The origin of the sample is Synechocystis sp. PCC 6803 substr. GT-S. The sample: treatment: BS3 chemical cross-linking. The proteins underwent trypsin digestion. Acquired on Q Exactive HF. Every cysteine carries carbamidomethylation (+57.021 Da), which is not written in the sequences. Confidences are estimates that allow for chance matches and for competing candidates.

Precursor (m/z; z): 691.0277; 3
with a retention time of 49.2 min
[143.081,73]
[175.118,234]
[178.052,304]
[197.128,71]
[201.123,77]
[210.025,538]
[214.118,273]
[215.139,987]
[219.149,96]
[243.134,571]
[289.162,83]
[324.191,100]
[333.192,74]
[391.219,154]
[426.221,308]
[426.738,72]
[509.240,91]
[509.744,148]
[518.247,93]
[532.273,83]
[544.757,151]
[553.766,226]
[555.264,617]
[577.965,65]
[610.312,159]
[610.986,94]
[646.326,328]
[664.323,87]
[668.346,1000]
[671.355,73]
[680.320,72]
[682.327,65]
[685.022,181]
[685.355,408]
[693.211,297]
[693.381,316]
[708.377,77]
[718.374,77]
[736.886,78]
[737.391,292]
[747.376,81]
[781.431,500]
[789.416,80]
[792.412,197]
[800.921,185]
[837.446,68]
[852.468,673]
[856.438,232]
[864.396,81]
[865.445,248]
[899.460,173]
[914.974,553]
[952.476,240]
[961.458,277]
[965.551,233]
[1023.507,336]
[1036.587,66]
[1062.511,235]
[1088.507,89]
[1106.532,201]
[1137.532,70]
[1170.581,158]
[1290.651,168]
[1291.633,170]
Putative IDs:
  EIVEQGHNQALAILEHNR [secure]
Chemical formula: C88H143N29O29
Monoisotopic mass: 2070.0606 Da
Precursor mass error: +0.3 ppm
Bonds covered: 14 of 17
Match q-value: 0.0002
Residues whose order the peaks leave open: E1-I2, H7-Q9
Annotated peaks: 175.118 is y1, 215.139 is a2, 243.134 is b2, 289.162 is y2, 324.191 is b3-H2O, 391.219 is y6(2+), 426.221 is y3, 426.738 is y7(2+), 509.240 is b9-H2O(2+), 518.247 is b9(2+), 544.757 is b10-H2O(2+), 553.766 is b10(2+), 555.264 is y4, 610.312 is b11(2+), 668.346 is y5, 685.022 is prec-H2O(3+), 685.355 is prec-NH3(3+), 708.377 is y12(2+), 736.886 is y13(2+), 781.431 is y6, 792.412 is y14-NH3(2+), 800.921 is y14(2+), 852.468 is y7, 856.438 is y15-H2O(2+), 865.445 is y15(2+), 914.974 is y16(2+), 965.551 is y8, 1036.587 is y9, 1088.507 is b10-H2O, 1106.532 is b10, 1290.651 is b12